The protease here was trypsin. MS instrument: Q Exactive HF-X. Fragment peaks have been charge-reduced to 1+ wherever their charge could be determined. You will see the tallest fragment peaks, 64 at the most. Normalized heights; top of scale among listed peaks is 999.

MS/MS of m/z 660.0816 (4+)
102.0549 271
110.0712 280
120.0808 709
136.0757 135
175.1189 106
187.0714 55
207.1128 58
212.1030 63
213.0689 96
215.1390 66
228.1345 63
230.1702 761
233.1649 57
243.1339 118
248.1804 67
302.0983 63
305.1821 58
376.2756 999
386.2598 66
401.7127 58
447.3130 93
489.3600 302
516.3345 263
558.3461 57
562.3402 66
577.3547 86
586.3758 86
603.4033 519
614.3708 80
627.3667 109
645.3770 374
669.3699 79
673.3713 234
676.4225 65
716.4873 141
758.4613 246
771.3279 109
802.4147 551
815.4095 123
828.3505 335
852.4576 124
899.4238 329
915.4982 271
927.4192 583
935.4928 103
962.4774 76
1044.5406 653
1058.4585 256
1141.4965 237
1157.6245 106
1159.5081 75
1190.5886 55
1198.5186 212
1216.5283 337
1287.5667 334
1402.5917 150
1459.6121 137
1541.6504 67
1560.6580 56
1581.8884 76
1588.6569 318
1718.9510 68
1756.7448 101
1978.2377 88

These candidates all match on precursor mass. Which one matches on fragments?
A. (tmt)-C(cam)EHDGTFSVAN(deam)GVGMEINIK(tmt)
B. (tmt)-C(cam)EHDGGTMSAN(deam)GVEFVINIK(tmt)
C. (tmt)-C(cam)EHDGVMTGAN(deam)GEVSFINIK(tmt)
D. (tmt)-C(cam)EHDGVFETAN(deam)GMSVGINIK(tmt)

Result: C, (tmt)-C(cam)EHDGVMTGAN(deam)GEVSFINIK(tmt). Matched ions (b and y): 6 for A, 6 for B, 14 for C and 7 for D.

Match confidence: 98%
Peak identities: y1 +K(tmt) (376.2756); y2 +I (489.3600); y3 +N (603.4033); y4 +I (716.4873); b4 (771.3279); b5 +G (828.3505); b6 +V (927.4192); b7 +M (1058.4585); b8 +T (1159.5081); b9 +G (1216.5283); b10 +A (1287.5667); b11 +N(deam) (1402.5917); b12 +G (1459.6121); b13 +E (1588.6569); y3-NH3 (586.3758); b8-H2O (1141.4965); b9-H2O (1198.5186); b15-H2O (1756.7448); a6 (899.4238); a13 (1560.6580); int AN(deam) (187.0714); int IN (228.1345); int N(deam)GE (302.0983); Imm-E (102.0549); Imm-H (110.0712); Imm-F (120.0808); tag ion (230.1702)